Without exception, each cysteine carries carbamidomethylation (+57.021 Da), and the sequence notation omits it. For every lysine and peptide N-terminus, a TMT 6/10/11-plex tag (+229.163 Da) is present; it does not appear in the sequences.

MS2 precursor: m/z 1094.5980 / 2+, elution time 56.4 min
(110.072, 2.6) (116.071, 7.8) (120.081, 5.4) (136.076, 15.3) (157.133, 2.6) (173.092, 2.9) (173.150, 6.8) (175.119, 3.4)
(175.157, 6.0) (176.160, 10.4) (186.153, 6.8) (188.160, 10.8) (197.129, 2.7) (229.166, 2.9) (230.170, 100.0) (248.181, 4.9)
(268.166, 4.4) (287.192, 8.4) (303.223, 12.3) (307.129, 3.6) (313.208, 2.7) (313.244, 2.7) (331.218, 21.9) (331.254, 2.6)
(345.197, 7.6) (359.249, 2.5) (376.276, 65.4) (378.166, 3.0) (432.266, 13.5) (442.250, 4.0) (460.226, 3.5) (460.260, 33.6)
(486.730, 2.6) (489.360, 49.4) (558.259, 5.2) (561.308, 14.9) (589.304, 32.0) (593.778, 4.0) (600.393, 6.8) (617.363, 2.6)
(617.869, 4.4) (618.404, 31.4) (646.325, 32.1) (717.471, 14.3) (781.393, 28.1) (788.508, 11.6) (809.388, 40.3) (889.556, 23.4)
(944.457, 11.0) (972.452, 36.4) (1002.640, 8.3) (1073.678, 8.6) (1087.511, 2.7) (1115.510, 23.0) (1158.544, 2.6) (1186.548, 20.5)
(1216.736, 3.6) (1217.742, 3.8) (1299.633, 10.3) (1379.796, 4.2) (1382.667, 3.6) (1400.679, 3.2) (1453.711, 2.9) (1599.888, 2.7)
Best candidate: TEEGYYE[Methyl]AITAVELK
Conf.: highly likely
Mods: methylation on E7
Elemental formula: C94[13C]8H160N18[15N]2O32
Calculated monoisotopic mass: 2187.1717 Da
Explained intensity: 85%
Bonds covered: 14 of 14
Observed mass: 2187.181 Da
Order taken from the database: none
Ions assigned: {"cleaved tag": 230.170, "y1": 376.276, "y2": 489.360, "b5": 809.388, "b6": 972.452, "b2": 460.260, "b4": 646.325, "b3": 589.304, "y3": 618.404, "a5": 781.393, "y6": 889.556, "b7": 1115.510, "b1": 331.218, "b8": 1186.548, "imm(Y)": 136.076, "a3": 561.308, "y4": 717.471, "a2": 432.266, "a1": 303.223, "y5": 788.508, "a6": 944.457, "b9": 1299.633, "y8": 1073.678, "y7": 1002.640, "y3-H2O": 600.393, "y10": 1379.796, "b2-H2O": 442.250, "y9 isotope": 1217.742, "y9": 1216.736, "int YE[Methyl]": 307.129, "b10-H2O": 1382.667, "b10": 1400.679, "int YE[Methyl]A": 378.166, "b11-H2O": 1453.711, "int TA": 173.092, "y12": 1599.888, "a7": 1087.511, "y1-NH3": 359.249}

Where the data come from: This sample is of Mus musculus origin. The protease here was trypsin. The fragmentation method was HCD, and the measurements were made on Q Exactive.